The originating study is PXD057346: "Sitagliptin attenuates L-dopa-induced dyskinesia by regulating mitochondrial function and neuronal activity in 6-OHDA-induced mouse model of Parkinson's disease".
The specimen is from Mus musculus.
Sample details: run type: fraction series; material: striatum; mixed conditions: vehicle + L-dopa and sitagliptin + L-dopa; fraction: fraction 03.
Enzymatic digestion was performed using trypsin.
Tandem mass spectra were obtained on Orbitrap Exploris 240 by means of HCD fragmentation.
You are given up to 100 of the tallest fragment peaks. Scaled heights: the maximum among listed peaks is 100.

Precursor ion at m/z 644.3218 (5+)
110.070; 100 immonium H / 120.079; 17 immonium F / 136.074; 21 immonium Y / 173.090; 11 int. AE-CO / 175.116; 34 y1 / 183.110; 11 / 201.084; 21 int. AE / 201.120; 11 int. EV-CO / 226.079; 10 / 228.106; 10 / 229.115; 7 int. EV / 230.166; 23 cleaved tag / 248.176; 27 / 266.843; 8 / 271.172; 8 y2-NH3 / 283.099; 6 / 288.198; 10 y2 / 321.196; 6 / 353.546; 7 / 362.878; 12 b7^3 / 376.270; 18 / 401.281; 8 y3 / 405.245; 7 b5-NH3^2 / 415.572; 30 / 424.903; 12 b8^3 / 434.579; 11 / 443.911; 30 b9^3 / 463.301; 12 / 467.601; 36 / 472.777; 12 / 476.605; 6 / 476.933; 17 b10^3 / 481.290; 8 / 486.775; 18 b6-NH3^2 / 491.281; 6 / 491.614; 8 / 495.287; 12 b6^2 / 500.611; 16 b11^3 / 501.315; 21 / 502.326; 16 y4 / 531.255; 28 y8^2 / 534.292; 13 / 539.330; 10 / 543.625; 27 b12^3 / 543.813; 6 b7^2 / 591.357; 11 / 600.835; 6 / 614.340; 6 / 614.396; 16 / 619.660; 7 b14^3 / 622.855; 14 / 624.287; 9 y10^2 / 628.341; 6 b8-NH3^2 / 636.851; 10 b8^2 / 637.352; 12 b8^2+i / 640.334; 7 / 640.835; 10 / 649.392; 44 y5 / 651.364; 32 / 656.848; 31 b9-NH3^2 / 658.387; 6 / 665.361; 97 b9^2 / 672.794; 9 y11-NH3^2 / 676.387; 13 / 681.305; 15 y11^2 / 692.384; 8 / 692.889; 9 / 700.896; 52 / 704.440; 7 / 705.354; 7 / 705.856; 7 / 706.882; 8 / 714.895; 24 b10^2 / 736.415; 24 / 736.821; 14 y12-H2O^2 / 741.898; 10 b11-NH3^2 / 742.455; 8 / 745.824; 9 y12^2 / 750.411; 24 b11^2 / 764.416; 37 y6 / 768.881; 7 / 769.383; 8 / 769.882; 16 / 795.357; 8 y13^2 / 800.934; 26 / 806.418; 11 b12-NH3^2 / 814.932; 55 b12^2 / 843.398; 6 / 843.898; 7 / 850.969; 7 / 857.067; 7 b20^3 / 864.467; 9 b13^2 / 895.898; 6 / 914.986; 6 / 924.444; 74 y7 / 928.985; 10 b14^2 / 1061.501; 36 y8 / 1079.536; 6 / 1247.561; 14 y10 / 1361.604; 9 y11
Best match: (+229.16)-VRGRQYPWGVAEVENGEHC(+57.02)DFTILR
Est. probability: 99%
Modifications: a TMT 6/10/11-plex tag on the N-terminus and carbamidomethylation on C19; Calculated mass: 3216.6090 Da; Intensity explained: 63%; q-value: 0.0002